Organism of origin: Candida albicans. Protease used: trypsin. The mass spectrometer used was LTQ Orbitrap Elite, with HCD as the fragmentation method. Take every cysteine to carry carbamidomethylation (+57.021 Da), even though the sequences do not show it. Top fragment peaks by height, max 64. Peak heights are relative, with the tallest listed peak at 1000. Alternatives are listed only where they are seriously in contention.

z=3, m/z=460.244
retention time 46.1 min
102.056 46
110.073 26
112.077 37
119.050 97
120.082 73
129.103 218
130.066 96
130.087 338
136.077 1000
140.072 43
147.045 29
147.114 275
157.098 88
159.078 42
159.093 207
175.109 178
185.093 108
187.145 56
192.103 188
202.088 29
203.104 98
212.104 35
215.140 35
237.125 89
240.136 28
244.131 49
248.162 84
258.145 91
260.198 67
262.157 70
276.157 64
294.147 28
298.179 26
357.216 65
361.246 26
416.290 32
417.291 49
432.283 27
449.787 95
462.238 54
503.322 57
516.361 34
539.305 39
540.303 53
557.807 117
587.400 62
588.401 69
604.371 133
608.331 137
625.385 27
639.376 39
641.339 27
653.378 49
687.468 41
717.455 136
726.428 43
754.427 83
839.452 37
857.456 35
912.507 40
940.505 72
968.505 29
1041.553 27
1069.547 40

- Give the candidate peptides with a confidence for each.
  YTTRPQGIWEK
Assignment confidence: 99%

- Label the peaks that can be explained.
  102.056: immonium E
129.103: y1-H2O
130.087: y1-NH3
136.077: immonium Y
147.114: y1
159.093: immonium W
175.109: internal TT-CO
185.093: internal TT-H2O
203.104: internal TT
237.125: a2
258.145: y2-H2O
276.157: y2
462.238: y3
557.807: y9^2
608.331: y10^2
839.452: y7-H2O
857.456: y7

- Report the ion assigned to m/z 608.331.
  Peak m/z 608.331 -> y10^2: the last 10 residues (TTRPQGIWEK), charge 2+.

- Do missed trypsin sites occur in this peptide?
  Zero missed sites.

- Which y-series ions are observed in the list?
  y1, y2, y3, y7, y9 and y10.

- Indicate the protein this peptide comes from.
  NADH-ubiquinone oxidoreductase subunit NUO2 (NUO2, Q5AEI1), residues 12 to 22.